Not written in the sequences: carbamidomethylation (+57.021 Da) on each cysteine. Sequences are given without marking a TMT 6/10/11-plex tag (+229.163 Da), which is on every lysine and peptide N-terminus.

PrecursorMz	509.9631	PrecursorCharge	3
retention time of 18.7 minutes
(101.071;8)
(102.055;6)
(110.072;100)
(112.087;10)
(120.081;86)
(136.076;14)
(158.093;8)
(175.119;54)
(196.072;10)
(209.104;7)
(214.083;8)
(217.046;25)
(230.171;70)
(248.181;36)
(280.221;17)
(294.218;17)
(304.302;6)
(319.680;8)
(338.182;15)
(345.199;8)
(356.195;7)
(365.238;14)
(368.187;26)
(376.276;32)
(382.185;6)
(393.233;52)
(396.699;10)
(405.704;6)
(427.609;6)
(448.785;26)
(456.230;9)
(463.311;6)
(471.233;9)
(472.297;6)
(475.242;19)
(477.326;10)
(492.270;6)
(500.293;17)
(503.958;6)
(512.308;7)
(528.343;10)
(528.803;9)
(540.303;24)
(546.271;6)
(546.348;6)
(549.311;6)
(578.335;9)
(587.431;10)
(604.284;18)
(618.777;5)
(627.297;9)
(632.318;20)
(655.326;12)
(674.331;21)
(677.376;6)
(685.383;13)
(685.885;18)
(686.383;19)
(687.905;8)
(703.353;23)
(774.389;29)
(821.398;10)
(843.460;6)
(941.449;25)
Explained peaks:
175.119,y1 +R
472.297,y4 +VPT
632.318,y5 +C
941.449,y8 +PPD
471.233,y8++
587.431,b1 +K
294.218,b1++
448.785,b4++ +PPD
528.803,b5++ +C
578.335,b6++ +V
677.376,b8++ +PT
158.093,y1-NH3
356.195,y3-NH3
503.958,precursor-H2O+++
112.087,Imm-R-NH3
230.171,cleaved tag
Sequence: KPPDCVPTR
Est. probability: 99%
Lower-ranked matches: none
Mods: only the fixed ones
Theoretical neutral mass: 1526.8645 Da
Precursor error: +2.0 ppm
Share of listed intensity explained: 26%
Backbone bonds with an ion: 5 of 8
Protein: Cyanocobalamin reductase / alkylcobalamin dealkylase (Mmachc, A0ABK0L018)
Location: 178-186
Taxon: Rattus norvegicus
Measured neutral mass: 1526.867 Da
Stretches of unproven order: P2-D4, P7-T8

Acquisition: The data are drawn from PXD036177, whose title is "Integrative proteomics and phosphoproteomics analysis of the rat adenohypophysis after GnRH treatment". Organism: Rattus norvegicus. Recorded for this sample: material: adenohypophysis; multiplexed conditions: negative control and GnRH (gonadorelin) treated. The peptides come from proteins digested with trypsin. MS/MS on Q Exactive HF, fragmentation by HCD.